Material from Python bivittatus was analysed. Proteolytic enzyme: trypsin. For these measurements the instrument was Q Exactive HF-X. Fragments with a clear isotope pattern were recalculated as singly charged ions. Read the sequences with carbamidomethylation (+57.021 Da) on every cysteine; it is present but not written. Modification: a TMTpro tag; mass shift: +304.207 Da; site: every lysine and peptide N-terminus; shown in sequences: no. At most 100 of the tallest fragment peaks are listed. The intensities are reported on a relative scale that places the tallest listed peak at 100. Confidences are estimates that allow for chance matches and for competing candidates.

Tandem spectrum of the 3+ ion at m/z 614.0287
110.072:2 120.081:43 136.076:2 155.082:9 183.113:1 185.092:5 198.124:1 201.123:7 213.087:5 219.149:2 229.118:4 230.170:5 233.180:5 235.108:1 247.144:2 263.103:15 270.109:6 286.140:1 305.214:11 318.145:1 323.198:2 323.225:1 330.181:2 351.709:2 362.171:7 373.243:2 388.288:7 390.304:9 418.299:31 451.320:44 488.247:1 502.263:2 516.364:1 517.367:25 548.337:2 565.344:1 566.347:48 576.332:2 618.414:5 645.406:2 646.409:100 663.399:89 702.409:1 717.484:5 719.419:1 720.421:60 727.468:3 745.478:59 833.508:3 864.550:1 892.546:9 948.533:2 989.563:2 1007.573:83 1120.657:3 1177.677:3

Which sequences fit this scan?
IVEVFDIGPDK (secure)

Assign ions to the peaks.
imm F 120.081
int GP 155.082
int PD-CO 185.092
int VE-CO 201.123
int PD 213.087
int VF-CO 219.149
int VE 229.118
int FD-CO 235.108
int VF 247.144
int FD 263.103
int GPD 270.109
int DIG 286.140
cleaved tag 305.214
y3-H2O++ 323.198
y4-H2O++ 351.709
int VFD 362.171
a1+ 390.304
b1+ 418.299
y1+ 451.320
b2+ 517.367
y2-H2O+ 548.337
y2+ 566.347
a3+ 618.414
b3+ 646.409
y3+ 663.399
y4-H2O+ 702.409
a4+ 717.484
y4+ 720.421
b4-H2O+ 727.468
b4+ 745.478
y5+ 833.508
a5+ 864.550
b5+ 892.546
y6+ 948.533
b6-H2O+ 989.563
b6+ 1007.573
b7+ 1120.657
b8+ 1177.677

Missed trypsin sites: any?
There are none.

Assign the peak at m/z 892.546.
The peak at m/z 892.546 is assigned to b5+, which represents the first 5 residues (IVEVF), charge 1+.

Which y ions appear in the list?
y1, y2, y3, y4, y5 and y6.

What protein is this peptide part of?
Collagen alpha-1(XII) chain (COL12A1, A0A9F2NBY7), residues 1225 to 1235.